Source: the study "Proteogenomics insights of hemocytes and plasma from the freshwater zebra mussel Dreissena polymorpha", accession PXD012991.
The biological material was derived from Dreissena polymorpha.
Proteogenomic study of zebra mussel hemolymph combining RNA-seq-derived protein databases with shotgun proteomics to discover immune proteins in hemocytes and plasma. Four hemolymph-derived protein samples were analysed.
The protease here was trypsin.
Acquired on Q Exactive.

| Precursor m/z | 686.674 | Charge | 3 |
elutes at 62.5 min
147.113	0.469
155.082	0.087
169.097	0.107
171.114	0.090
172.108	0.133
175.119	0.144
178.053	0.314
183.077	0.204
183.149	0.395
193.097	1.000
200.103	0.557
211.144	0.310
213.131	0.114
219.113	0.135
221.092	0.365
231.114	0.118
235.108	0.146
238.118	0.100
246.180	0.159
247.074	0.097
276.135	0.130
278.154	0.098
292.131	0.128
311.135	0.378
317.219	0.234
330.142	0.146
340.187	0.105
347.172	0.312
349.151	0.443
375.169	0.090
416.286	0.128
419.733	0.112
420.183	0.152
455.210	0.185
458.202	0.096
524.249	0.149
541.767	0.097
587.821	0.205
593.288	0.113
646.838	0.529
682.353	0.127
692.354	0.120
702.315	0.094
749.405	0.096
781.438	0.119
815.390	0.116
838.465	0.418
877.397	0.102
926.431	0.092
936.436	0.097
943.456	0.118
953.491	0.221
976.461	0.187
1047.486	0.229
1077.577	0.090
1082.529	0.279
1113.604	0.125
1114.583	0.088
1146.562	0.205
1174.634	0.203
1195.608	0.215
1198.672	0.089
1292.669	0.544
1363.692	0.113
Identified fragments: 147.113 y1 +K | 246.180 y2 +V | 317.219 y3 +A | 416.286 y4 +V | 781.438 y7 +PHM | 838.465 y8 +G | 419.733 y8++ | 953.491 y9 +D | 1082.529 y10 +E | 541.767 y10++ | 1195.608 y11 +L | 1292.669 y12 +P | 646.838 y12++ | 1363.692 y13 +A | 682.353 y13++ | 221.092 b2 +GY | 349.151 b3 +Q | 420.183 b4 +A | 193.097 a2 | 155.082 internal GP | 169.097 internal AP | 171.114 internal VA | 172.108 internal QA-CO | 183.149 internal PL-CO | 200.103 internal QA | 211.144 internal PL | 219.113 internal FA | 231.114 internal MV | 276.135 internal QF | 292.131 internal YQ | 340.187 internal PLE | 347.172 internal AQF | 455.210 internal PLED
Candidate: GYQAQFAPLEDGPHMVAVK (0.99)
Calculated mass: 2057.0040 Da | Explained intensity: 66% | Bonds covered: 14 of 18 | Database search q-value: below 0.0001 | Neutral mass: 2057.000 Da | Residues whose order the peaks leave open: G1-Y2, Q5-F6, P13-M15